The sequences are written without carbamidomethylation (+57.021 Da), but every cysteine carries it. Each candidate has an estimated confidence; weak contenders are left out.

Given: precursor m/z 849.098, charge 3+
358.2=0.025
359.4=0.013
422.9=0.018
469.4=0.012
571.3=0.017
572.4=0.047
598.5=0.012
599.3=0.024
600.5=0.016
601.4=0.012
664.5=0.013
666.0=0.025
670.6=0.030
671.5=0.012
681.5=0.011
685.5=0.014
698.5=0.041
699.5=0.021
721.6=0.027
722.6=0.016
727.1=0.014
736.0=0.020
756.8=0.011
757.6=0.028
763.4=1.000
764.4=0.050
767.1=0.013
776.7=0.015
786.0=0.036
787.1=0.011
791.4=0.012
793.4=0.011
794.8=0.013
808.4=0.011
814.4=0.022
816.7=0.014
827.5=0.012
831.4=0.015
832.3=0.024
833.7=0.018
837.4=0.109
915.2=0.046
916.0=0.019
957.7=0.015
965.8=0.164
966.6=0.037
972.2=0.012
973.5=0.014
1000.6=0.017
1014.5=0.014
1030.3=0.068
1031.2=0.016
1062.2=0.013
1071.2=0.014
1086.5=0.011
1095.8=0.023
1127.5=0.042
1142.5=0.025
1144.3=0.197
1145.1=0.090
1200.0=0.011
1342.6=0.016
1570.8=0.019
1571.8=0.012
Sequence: EEPMETDQEELKELPFQLLVK
Estimated probability: 99%
Close rivals: none in contention
Chemical formula: C113H181N25O39S | Calculated mass: 2544.2669 Da | Bond coverage: 6 of 20 | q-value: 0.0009 | Neutral mass: 2544.272 Da | Residues whose order the peaks leave open: Q8-K21
Peak labels: y14 3+ at 572.4, y19 3+ at 763.4, b13-H2O 2+ at 786.0, b7-H2O at 814.4, b7 at 832.3, y15 2+ at 915.2, y16 2+ at 965.8, y17 2+ at 1030.3, y18 2+ at 1095.8, y19 2+ at 1144.3

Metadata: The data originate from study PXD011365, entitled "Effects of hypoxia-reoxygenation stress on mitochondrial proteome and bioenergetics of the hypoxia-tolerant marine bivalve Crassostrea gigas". organism=Magallana gigas. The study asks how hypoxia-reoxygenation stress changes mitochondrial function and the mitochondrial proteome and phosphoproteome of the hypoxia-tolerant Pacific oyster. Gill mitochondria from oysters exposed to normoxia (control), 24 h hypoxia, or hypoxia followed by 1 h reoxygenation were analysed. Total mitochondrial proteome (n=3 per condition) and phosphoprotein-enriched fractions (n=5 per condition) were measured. Experimental condition: material: gill mitochondria; extract: phosphoprotein-enriched mitochondrial proteins. Enzyme used for proteolysis: trypsin. The fragment scans are low resolution (about ±0.5 m/z).